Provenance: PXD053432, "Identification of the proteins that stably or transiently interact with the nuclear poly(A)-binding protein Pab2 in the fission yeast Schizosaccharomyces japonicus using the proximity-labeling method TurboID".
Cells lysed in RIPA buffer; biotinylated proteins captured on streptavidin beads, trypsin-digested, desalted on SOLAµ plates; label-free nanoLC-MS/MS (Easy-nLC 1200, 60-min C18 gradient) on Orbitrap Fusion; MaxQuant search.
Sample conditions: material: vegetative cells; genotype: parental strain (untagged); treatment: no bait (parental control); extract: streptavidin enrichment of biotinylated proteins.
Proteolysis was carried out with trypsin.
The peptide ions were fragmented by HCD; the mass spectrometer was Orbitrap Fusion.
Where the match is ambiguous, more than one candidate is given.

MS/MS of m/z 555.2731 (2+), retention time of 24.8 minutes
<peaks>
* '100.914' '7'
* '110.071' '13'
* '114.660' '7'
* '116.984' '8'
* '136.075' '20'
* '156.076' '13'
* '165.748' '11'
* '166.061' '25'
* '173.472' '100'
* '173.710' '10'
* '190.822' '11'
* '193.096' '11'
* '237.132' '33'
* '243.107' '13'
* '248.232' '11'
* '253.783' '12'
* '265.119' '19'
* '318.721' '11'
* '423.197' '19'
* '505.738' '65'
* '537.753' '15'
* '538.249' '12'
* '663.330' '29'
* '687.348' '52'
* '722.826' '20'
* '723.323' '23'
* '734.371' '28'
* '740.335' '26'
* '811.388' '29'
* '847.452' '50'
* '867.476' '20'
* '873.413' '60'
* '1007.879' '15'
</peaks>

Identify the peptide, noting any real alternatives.
VHGEPLFSSH - secure

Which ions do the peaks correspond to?
Imm-H (110.071) | y1 (156.076) | b2 (237.132) | y2 (243.107) | b4 (423.197) | y9^2+ (505.738) | y6 (687.348) | y8 (873.413)

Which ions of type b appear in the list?
b2 and b4.

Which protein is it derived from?
Fructose-bisphosphate aldolase (SJAG_03373, B6K424), residues 150 to 159; the same sequence is also encoded elsewhere (other genes: 1).